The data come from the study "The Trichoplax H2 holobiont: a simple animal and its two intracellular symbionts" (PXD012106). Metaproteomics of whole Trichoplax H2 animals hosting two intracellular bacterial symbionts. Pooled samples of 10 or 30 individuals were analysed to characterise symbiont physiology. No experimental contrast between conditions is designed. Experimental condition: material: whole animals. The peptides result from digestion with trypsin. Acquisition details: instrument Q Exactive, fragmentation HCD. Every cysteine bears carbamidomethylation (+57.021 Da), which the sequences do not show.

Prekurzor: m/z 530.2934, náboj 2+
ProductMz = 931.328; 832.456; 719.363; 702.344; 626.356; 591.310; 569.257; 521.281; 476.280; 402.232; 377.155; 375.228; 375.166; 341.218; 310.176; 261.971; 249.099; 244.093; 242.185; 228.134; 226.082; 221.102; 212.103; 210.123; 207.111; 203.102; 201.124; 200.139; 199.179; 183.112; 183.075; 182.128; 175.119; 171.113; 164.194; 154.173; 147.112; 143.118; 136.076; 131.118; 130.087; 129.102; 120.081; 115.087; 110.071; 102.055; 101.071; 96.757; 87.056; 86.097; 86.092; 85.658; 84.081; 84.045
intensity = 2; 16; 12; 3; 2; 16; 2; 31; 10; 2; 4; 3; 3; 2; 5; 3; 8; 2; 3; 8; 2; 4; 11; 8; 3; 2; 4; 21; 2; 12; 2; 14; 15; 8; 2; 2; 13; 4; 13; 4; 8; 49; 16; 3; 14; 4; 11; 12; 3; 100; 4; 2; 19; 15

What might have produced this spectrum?
QVLQDTSLR [0.99]

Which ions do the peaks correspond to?
175.12 y1+, 375.23 y3+, 476.28 y4+, 591.31 y5+, 719.36 y6+, 832.46 y7+, 228.13 b2+, 341.22 b3+, 702.34 y6-NH3+, 210.12 b2-H2O+, 101.07 a1+, 200.14 a2+, 521.28 p-H2O++, 183.11 internal-SL-H2O, 201.12 internal-SL, 244.09 internal-QD, 84.05 immonium Q-NH3, 86.10 immonium L/I